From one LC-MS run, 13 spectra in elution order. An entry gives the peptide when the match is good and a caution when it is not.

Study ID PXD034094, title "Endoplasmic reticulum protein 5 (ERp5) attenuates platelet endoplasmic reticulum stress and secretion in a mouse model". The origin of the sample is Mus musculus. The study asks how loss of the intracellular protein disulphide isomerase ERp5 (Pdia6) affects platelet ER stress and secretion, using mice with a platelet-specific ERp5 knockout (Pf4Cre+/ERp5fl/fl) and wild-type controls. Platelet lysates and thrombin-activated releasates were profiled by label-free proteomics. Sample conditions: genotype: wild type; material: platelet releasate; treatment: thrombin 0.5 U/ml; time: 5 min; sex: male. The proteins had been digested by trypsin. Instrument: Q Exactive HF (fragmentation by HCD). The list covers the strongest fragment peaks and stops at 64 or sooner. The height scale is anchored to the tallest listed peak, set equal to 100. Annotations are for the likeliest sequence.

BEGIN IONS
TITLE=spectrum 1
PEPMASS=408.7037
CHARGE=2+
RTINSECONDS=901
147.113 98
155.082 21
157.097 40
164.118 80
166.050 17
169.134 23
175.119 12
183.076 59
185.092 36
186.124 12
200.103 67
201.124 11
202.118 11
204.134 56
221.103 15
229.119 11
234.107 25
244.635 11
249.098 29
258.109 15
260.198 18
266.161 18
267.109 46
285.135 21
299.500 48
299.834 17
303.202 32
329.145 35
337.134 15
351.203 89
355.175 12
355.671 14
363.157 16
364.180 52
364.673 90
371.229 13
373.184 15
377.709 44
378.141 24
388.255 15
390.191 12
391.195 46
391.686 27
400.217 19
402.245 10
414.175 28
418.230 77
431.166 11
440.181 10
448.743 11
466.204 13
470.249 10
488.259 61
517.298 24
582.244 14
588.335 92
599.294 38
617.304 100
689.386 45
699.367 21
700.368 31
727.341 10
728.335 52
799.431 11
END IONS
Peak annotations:
| m/z | ion |
|---|---|
| 147.113 | y1 |
| 204.134 | y2 |
| 351.203 | y3 |
| 488.259 | y4 |
| 244.635 | y4++ |
| 617.304 | y5 |
| 373.184 | y6++ |
| 200.103 | b2 |
| 329.145 | b3 |
| 466.204 | b4 |
| 186.124 | y2-H2O |
| 470.249 | y4-H2O |
| 599.294 | y5-H2O |
| 728.335 | y6-NH3 |
| 364.180 | y6-H2O++ |
| 364.673 | y6-NH3++ |
| 183.076 | b2-NH3 |
| 249.098 | EH-H2O internal |
| 258.109 | QE internal |
| 267.109 | EH internal |
| 285.135 | HF internal |
| 414.175 | EHF internal |
Best candidate: AQEHFGK
Probability correct: 0.99

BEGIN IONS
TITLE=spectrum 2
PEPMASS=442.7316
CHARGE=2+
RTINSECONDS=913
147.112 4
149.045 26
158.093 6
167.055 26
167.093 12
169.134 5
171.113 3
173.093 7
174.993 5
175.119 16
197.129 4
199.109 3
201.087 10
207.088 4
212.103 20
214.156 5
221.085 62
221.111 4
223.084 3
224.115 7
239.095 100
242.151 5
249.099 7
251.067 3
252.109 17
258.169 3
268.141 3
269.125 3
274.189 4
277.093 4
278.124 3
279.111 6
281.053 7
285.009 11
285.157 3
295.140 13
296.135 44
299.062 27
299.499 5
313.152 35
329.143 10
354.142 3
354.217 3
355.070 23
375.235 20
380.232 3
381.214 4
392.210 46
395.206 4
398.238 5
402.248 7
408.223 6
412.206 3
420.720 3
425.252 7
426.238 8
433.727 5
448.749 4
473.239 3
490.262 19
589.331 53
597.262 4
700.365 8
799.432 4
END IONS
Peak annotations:
| m/z | ion |
|---|---|
| 175.119 | y1 |
| 375.235 | y3 |
| 490.262 | y4 |
| 589.331 | y5 |
| 392.210 | y6++ |
| 296.135 | b2 |
| 395.206 | b3 |
| 597.262 | b5 |
| 158.093 | y1-NH3 |
| 473.239 | y4-NH3 |
| 278.124 | b2-H2O |
| 268.141 | a2 |
| 433.727 | precursor-H2O++ |
Best candidate: TH(+57.02)VDSLR
Probability correct: 0.75
Other candidates: something unlisted - 0.25

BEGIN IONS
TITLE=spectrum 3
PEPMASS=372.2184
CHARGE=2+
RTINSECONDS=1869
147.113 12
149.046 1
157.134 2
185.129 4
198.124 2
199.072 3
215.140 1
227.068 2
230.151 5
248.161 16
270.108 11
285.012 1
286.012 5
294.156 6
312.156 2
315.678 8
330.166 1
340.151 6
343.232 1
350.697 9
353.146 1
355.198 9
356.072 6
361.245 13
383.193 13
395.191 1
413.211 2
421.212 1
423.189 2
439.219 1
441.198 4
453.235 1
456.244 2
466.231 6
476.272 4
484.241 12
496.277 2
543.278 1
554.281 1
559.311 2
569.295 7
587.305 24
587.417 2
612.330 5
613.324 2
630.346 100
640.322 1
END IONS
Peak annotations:
| m/z | ion |
|---|---|
| 147.113 | y1 |
| 248.161 | y2 |
| 361.245 | y3 |
| 476.272 | y4 |
| 559.311 | y5 |
| 630.346 | y6 |
| 315.678 | y6++ |
| 185.129 | b2 |
| 383.193 | b4 |
| 496.277 | b5 |
| 230.151 | y2-H2O |
| 343.232 | y3-H2O |
| 612.330 | y6-H2O |
| 613.324 | y6-NH3 |
| 157.134 | a2 |
| 355.198 | a4 |
| 199.072 | T(-18.01)D internal |
| 215.140 | LT internal |
| 270.108 | AT(-18.01)D internal |
| 312.156 | T(-18.01)DL internal |
| 330.166 | DLT internal |
Best candidate: LAT(-18.01)DLTK
Probability correct: 0.85
Other candidates: LATD(-18.01)LTK - 0.05
Positional isomers that this scan does not fully resolve.

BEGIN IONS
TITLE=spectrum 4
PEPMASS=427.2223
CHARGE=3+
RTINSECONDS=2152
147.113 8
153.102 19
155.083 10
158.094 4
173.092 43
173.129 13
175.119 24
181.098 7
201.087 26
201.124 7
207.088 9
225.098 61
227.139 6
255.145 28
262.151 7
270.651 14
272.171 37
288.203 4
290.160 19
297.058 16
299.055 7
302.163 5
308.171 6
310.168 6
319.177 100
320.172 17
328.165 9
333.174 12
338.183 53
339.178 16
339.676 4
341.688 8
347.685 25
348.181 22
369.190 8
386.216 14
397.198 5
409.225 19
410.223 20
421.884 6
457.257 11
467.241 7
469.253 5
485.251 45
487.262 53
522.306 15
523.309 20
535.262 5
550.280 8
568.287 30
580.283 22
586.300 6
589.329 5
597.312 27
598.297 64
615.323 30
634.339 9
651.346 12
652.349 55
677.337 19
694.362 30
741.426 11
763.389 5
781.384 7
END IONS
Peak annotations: none
Best candidate: unassigned

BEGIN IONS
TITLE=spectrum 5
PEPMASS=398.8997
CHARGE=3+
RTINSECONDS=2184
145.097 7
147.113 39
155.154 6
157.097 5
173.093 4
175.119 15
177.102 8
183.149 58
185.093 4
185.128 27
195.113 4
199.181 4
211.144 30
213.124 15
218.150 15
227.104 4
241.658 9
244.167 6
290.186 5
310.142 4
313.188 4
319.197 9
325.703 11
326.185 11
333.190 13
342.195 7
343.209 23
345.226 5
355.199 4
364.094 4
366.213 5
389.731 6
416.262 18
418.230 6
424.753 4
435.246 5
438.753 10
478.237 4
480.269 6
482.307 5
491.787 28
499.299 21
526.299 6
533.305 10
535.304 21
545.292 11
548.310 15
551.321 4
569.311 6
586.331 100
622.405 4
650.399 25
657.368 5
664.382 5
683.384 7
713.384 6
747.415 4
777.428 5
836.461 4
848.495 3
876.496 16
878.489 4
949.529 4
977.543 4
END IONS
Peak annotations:
| m/z | ion |
|---|---|
| 147.113 | y1 |
| 218.150 | y2 |
| 319.197 | y3 |
| 545.292 | y5 |
| 713.384 | y7 |
| 435.246 | y8++ |
| 491.787 | y9++ |
| 535.304 | y10++ |
| 213.124 | b2 |
| 482.307 | b4 |
| 241.658 | b4++ |
| 290.186 | b5++ |
| 650.399 | b6 |
| 325.703 | b6++ |
| 876.496 | b8 |
| 438.753 | b8++ |
| 977.543 | b9 |
| 526.299 | y10-H2O++ |
| 195.113 | b2-H2O |
| 480.269 | b9-H2O++ |
| 185.128 | a2 |
| 622.405 | a6 |
| 848.495 | a8 |
Best candidate: (+26.02)-VSIRPAPETAK
Probability correct: 0.80
Other candidates: something unlisted - 0.20

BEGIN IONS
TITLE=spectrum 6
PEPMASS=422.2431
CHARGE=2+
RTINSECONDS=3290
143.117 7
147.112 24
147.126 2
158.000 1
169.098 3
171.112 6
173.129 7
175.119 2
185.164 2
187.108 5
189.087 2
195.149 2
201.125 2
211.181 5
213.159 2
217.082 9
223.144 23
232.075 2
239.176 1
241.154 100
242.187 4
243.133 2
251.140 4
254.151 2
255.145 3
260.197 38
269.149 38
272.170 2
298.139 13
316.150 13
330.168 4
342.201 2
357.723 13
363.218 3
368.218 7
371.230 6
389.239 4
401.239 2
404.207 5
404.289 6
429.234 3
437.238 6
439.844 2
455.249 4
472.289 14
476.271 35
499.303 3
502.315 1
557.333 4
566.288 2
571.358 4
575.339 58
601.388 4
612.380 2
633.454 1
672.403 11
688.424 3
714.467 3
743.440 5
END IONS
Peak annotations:
| m/z | ion |
|---|---|
| 147.112 | y1 |
| 260.197 | y2 |
| 389.239 | y3 |
| 476.271 | y4 |
| 575.339 | y5 |
| 688.424 | y6 |
| 269.149 | b2 |
| 368.218 | b3 |
| 455.249 | b4 |
| 242.187 | y2-H2O |
| 371.230 | y3-H2O |
| 557.333 | y5-H2O |
| 251.140 | b2-H2O |
| 437.238 | b4-H2O |
| 241.154 | a2 |
| 169.098 | VS-H2O internal |
| 185.164 | LV-CO internal |
| 187.108 | VS internal |
| 189.087 | SE-CO internal |
| 213.159 | LV internal |
| 217.082 | SE internal |
| 243.133 | EL internal |
| 298.139 | VSE-H2O internal |
| 316.150 | VSE internal |
| 330.168 | SEL internal |
| 429.234 | LVSE internal |
Best candidate: (+26.02)-ELVSELK
Probability correct: 0.90

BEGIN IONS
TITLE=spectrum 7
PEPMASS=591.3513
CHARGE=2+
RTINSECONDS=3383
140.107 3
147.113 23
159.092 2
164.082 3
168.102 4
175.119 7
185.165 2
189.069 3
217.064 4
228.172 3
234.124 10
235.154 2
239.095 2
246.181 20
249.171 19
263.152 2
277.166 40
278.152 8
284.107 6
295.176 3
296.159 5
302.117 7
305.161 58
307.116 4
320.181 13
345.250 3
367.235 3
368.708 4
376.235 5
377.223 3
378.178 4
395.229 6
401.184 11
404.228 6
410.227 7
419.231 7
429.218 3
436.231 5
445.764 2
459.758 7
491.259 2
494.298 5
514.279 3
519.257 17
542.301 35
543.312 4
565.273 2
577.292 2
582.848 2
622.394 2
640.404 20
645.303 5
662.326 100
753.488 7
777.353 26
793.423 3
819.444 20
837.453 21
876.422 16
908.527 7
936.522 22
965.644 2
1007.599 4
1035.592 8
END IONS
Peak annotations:
| m/z | ion |
|---|---|
| 147.113 | y1 |
| 246.181 | y2 |
| 345.250 | y3 |
| 640.404 | y6 |
| 753.488 | y7 |
| 965.644 | y9 |
| 217.064 | b2 |
| 429.218 | b4 |
| 542.301 | b5 |
| 837.453 | b8 |
| 936.522 | b9 |
| 1035.592 | b10 |
| 228.172 | y2-H2O |
| 622.394 | y6-H2O |
| 819.444 | b8-H2O |
| 189.069 | a2 |
| 908.527 | a9 |
| 1007.599 | a10 |
| 278.152 | PPT-H2O internal |
| 296.159 | PPT internal |
| 395.229 | PPTV internal |
| 494.298 | PPTVV internal |
Best candidate: M(+15.99)S(-18.01)LVLPPTVVK
Probability correct: 0.90

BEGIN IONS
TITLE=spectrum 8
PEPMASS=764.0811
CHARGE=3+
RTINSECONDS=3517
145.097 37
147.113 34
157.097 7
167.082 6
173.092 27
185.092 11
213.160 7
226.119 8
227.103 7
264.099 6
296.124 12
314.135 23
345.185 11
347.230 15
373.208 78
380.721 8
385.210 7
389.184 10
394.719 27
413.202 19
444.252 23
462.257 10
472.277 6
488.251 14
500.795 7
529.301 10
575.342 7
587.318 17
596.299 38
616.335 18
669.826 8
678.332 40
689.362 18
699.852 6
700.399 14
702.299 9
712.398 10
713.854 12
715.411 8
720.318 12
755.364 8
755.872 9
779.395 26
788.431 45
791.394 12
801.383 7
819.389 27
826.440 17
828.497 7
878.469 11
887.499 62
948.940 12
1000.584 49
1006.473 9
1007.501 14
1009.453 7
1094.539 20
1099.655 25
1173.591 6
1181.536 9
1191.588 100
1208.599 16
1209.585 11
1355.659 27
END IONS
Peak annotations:
| m/z | ion |
|---|---|
| 147.113 | y1 |
| 373.208 | y3 |
| 472.277 | y4 |
| 529.301 | y5 |
| 616.335 | y6 |
| 779.395 | y7 |
| 878.469 | y8 |
| 1007.501 | y9 |
| 1094.539 | y10 |
| 1191.588 | y11 |
| 596.299 | y11++ |
| 173.092 | b2 |
| 689.362 | b6 |
| 345.185 | b6++ |
| 788.431 | b7 |
| 394.719 | b7++ |
| 887.499 | b8 |
| 444.252 | b8++ |
| 1000.584 | b9 |
| 500.795 | b9++ |
| 1099.655 | b10 |
| 145.097 | a2 |
| 157.097 | GV internal |
| 167.082 | PS-H2O internal |
| 185.092 | PS internal |
| 213.160 | VL internal |
| 226.119 | PQ internal |
| 227.103 | PE internal |
| 296.124 | PSE-H2O internal |
| 314.135 | PSE internal |
| 389.184 | PQY internal |
| 413.202 | VPSE internal |
| 488.251 | PQYV internal |
| 587.318 | PQYVV internal |
| 700.399 | PQYVVL internal |
Best candidate: TAKPQYVVLVPSEVYSGVPEK
Probability correct: 0.99

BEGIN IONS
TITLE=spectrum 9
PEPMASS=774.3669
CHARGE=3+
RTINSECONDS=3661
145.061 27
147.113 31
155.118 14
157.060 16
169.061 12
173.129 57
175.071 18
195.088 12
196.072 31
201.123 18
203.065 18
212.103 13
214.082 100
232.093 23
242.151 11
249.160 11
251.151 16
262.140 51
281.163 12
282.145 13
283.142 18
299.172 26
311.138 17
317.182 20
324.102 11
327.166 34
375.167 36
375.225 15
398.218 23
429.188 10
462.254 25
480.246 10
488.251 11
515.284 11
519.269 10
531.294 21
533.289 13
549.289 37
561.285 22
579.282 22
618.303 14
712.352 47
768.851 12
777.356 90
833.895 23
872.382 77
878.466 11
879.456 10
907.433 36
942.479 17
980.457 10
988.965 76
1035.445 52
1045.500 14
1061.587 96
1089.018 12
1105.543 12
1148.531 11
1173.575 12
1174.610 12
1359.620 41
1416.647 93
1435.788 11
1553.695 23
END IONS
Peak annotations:
| m/z | ion |
|---|---|
| 147.113 | y1 |
| 262.140 | y2 |
| 375.225 | y3 |
| 462.254 | y4 |
| 549.289 | y5 |
| 712.352 | y6 |
| 872.382 | y7 |
| 1035.445 | y8 |
| 1148.531 | y9 |
| 1359.620 | y11 |
| 1416.647 | y12 |
| 1553.695 | y13 |
| 777.356 | y13++ |
| 833.895 | y14++ |
| 907.433 | y15++ |
| 988.965 | y16++ |
| 1045.500 | y17++ |
| 1089.018 | y18++ |
| 145.061 | b2 |
| 232.093 | b3 |
| 1173.575 | b11 |
| 768.851 | y13-NH3++ |
| 980.457 | y16-NH3++ |
| 214.082 | b3-H2O |
| 327.166 | b4-H2O |
| 157.060 | SS-H2O internal |
| 173.129 | SL-CO internal |
| 175.071 | SS internal |
| 195.088 | HG internal |
| 201.123 | SL internal |
| 212.103 | PN internal |
| 251.151 | IH internal |
| 283.142 | YF-CO internal |
| 311.138 | YF internal |
| 324.102 | YC(+57.02) internal |
| 398.218 | FIH internal |
| 488.251 | PNLY internal |
| 561.285 | YFIH internal |
Best candidate: GSSLYFIHGPNLYC(+57.02)YSSIDK
Probability correct: 0.99

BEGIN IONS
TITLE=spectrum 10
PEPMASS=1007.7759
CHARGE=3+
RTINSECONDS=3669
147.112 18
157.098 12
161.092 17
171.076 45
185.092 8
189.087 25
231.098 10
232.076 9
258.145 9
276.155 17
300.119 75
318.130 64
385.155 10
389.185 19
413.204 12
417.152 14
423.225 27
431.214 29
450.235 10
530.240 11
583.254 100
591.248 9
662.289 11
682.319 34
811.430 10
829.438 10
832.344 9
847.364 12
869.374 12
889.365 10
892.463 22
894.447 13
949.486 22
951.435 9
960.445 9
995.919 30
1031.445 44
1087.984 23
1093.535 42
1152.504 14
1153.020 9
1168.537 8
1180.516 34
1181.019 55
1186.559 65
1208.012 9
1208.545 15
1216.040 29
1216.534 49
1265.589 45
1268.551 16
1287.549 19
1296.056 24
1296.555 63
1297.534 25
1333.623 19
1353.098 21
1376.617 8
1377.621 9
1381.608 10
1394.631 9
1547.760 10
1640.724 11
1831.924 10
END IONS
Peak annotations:
| m/z | ion |
|---|---|
| 147.112 | y1 |
| 276.155 | y2 |
| 423.225 | y3 |
| 583.254 | y4 |
| 682.319 | y5 |
| 892.463 | y7 |
| 949.486 | y8 |
| 1093.535 | y10 |
| 1208.545 | y11 |
| 1265.589 | y12 |
| 1640.724 | y15 |
| 889.365 | y16++ |
| 995.919 | y19++ |
| 1031.445 | y20++ |
| 1087.984 | y21++ |
| 1180.516 | y23++ |
| 1216.040 | y24++ |
| 1296.056 | y25++ |
| 189.087 | b2 |
| 318.130 | b3 |
| 431.214 | b4 |
| 591.248 | b5 |
| 662.289 | b6 |
| 847.364 | b8 |
| 960.445 | b9 |
| 1381.608 | b14 |
| 258.145 | y2-H2O |
| 1376.617 | y13-NH3 |
| 1287.549 | y25-NH3++ |
| 171.076 | b2-H2O |
| 300.119 | b3-H2O |
| 413.204 | b4-H2O |
| 161.092 | a2 |
| 157.098 | GV internal |
| 231.098 | TE internal |
| 232.076 | C(+57.02)A internal |
| 1181.019 | y23++ M+1 |
| 1216.534 | y24++ M+1 |
| 1296.555 | y25++ M+1 |
| 1377.621 | y13-NH3 M+1 |
Best candidate: STELC(+57.02)AGQLAGGVDSC(+57.02)QGDSGGPLVC(+57.02)FEK plus a sodium ion in place of a proton (+21.982 Da), site not determined
Probability correct: 0.90

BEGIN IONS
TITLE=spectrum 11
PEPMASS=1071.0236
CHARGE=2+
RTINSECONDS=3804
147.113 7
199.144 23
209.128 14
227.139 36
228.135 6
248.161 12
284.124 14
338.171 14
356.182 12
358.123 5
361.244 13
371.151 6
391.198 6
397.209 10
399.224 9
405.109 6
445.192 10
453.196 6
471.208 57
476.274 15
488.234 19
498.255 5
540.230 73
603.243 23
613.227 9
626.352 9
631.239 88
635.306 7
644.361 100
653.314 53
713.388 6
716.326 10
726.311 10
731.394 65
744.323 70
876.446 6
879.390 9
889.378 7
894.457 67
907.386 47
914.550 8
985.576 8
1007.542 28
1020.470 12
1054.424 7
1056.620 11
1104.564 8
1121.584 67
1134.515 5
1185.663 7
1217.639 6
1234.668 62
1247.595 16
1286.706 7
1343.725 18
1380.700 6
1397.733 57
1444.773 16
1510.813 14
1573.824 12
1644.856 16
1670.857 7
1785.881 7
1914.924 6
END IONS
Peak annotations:
| m/z | ion |
|---|---|
| 147.113 | y1 |
| 248.161 | y2 |
| 361.244 | y3 |
| 476.274 | y4 |
| 644.361 | y6 |
| 731.394 | y7 |
| 894.457 | y8 |
| 1007.542 | y9 |
| 1121.584 | y10 |
| 1234.668 | y11 |
| 1397.733 | y12 |
| 1510.813 | y13 |
| 1670.857 | y14 |
| 1785.881 | y15 |
| 1914.924 | y16 |
| 227.139 | b2 |
| 356.182 | b3 |
| 471.208 | b4 |
| 631.239 | b5 |
| 744.323 | b6 |
| 907.386 | b7 |
| 1020.470 | b8 |
| 1134.515 | b9 |
| 1247.595 | b10 |
| 626.352 | y6-H2O |
| 713.388 | y7-H2O |
| 876.446 | y8-H2O |
| 1104.564 | y10-NH3 |
| 1217.639 | y11-NH3 |
| 1380.700 | y12-NH3 |
| 209.128 | b2-H2O |
| 338.171 | b3-H2O |
| 453.196 | b4-H2O |
| 613.227 | b5-H2O |
| 726.311 | b6-H2O |
| 889.378 | b7-H2O |
| 199.144 | a2 |
| 603.243 | a5 |
| 716.326 | a6 |
| 879.390 | a7 |
| 228.135 | LN internal |
| 284.124 | PAD internal |
| 391.198 | YLN internal |
| 397.209 | PADL internal |
| 405.109 | EDC(+57.02) internal |
| 498.255 | PADLT internal |
Best candidate: (+26.02)-ISEDC(+57.02)LYLNIYSPADLTK
Probability correct: 0.80
Other candidates: something unlisted - 0.20

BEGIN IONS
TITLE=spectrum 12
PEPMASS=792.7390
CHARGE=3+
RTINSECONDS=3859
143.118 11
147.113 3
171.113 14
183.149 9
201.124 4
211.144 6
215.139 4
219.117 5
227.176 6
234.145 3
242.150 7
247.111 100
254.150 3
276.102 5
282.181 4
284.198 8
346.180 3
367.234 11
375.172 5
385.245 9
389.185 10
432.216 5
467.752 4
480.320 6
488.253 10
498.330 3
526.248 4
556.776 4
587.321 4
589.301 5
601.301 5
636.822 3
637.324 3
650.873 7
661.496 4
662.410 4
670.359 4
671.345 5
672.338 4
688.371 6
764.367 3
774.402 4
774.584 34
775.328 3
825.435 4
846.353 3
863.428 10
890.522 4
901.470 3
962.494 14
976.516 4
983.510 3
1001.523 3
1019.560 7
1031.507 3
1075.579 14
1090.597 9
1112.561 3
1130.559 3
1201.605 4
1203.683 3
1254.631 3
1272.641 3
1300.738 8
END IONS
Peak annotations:
| m/z | ion |
|---|---|
| 247.111 | y2 |
| 346.180 | y3 |
| 171.113 | b2 |
| 284.198 | b3 |
| 385.245 | b4 |
| 498.330 | b5 |
| 1001.523 | b10 |
| 1130.559 | b11 |
| 1201.605 | b12 |
| 1272.641 | b13 |
| 670.359 | y6-CH4SO |
| 367.234 | b4-H2O |
| 480.320 | b5-H2O |
| 825.435 | b8-H2O |
| 983.510 | b10-H2O |
| 1112.561 | b11-H2O |
| 1254.631 | b13-H2O |
| 143.118 | a2 |
| 201.124 | VT internal |
| 215.139 | LT internal |
| 242.150 | LQ internal |
| 276.102 | QM(+15.99) internal |
| 375.172 | QM(+15.99)V internal |
| 389.185 | LQM(+15.99) internal |
| 488.253 | VLQM(+15.99) internal |
Best candidate: AVLTIDETGTEAAAVTVLQM(+15.99)VPM
Probability correct: 0.90

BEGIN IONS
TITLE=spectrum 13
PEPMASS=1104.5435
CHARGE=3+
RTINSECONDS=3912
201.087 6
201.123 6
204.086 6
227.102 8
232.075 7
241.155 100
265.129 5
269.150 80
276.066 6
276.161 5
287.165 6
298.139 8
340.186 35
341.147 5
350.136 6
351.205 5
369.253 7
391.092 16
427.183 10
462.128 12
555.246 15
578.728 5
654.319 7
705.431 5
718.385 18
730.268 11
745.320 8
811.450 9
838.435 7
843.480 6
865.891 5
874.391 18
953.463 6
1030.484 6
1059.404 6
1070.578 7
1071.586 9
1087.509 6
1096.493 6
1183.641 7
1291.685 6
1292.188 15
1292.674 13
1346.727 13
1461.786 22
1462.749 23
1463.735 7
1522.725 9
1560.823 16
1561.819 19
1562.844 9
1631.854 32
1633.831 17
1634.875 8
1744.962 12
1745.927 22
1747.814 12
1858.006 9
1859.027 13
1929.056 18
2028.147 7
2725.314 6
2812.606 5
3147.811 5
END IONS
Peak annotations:
| m/z | ion |
|---|---|
| 351.205 | y3 |
| 705.431 | y6 |
| 1070.578 | y9 |
| 1183.641 | y10 |
| 1346.727 | y11 |
| 1560.823 | y13 |
| 1631.854 | y14 |
| 1744.962 | y15 |
| 1858.006 | y16 |
| 1929.056 | y17 |
| 2028.147 | y18 |
| 1291.685 | y23++ |
| 269.150 | b2 |
| 340.186 | b3 |
| 730.268 | b6 |
| 241.155 | a2 |
| 201.087 | EA internal |
| 227.102 | PE internal |
| 232.075 | AC(+57.02) internal |
| 276.066 | C(+57.02)D internal |
| 298.139 | PEA internal |
| 391.092 | C(+57.02)DD internal |
| 427.183 | PEAE internal |
| 462.128 | AC(+57.02)DD internal |
| 555.246 | PEAEQ internal |
| 1071.586 | y9 M+1 |
| 1292.188 | y23++ M+1 |
| 1561.819 | y13 M+1 |
Best candidate: (+26.02)-ELAC(+57.02)DDPEAEQVALLAVDYLNNHLLQGFK
Probability correct: 0.90